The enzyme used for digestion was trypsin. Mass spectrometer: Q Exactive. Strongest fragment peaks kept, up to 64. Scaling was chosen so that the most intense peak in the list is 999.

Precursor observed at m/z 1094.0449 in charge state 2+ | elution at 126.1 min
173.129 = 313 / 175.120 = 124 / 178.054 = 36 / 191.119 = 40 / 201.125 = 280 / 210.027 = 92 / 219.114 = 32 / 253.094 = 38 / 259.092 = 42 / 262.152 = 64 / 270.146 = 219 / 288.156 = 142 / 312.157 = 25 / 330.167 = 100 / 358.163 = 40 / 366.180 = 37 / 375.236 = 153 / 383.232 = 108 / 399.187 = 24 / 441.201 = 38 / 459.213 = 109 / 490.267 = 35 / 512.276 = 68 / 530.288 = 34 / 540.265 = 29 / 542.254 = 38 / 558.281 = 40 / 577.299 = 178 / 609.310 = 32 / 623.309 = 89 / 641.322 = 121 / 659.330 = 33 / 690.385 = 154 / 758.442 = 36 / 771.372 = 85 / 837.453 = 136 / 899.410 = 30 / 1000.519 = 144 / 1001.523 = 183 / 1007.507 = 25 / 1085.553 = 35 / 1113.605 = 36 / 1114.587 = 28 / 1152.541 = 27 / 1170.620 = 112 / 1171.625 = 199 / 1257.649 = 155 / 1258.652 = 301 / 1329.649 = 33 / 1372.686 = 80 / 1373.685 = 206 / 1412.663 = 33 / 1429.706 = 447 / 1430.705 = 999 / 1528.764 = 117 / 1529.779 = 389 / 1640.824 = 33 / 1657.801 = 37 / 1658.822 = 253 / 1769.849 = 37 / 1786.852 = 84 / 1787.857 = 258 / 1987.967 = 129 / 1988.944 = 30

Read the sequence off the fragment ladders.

Precursor (2+) at m/z 1094.0449: neutral mass 2186.075 Da.

y series, reading in from the C-terminus, initial value water plus a proton (19.018):
y1 175.120: +156.102 = R
y2 262.152: +87.032 = S
y3 375.236: +113.084 = L/I
y4 490.267: +115.031 = D
y5 577.299: +87.032 = S
y6 690.385: +113.086 = L/I
y7 837.453: +147.068 = F
y8 1000.519: +163.066 = Y
y9 1113.605: +113.086 = L/I
y10 1170.620: +57.015 = G
y11 1257.649: +87.029 = S
y12 1372.686: +115.037 = D
y13 1429.706: +57.020 = G
y14 1528.764: +99.058 = V
y15 1657.801: +129.037 = E
y16 1786.852: +129.051 = E
Gap from the last y ion to MH+: 400.23 = unidentified residues

From a start of one proton (1.007), the b ions read from the N-terminal end:
b2 201.125: +200.118 = tentatively L/I + S, or T + V, order unknown
b3 288.156: +87.031 = S
b5 530.288: +242.132 = tentatively E + L/I, or K + N, order unknown
b6 659.330: +129.042 = E

Joining the ladders at b 288.156 and y 1786.852: 113.08 = L/I

Reading, N- to C-terminus: <200.118>SLEEVGDSGLYFLSDLSR (unresolved stretches are given as masses). Any L could be I.

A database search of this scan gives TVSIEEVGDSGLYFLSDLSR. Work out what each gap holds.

- TV: calculated 200.116, observed 200.118
Peptide mass: 2186.074 Da (calculated).

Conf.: very strong
Peak labels: {"y13": 1429.706, "a2": 173.129, "b2": 201.125, "b3-H2O": 270.146, "y5": 577.299, "y11": 1257.649, "y6": 690.385, "y3": 375.236, "y8": 1000.519, "b3": 288.156, "y7": 837.453, "y1": 175.120, "b6-H2O": 641.322, "y14": 1528.764, "y10": 1170.620, "SIEE internal": 459.213, "b4-H2O": 383.232, "SIE internal": 330.167, "y16": 1786.852, "y12": 1372.686, "b5-H2O": 512.276, "y2": 262.152, "EE internal": 259.092, "EEV internal": 358.163, "y16-NH3": 1769.849, "y15": 1657.801, "y9": 1113.605, "p-NH3^2": 1085.553, "y4": 490.267, "b5": 530.288, "b6": 659.330, "y13-NH3": 1412.663, "SIE-H2O internal": 312.157}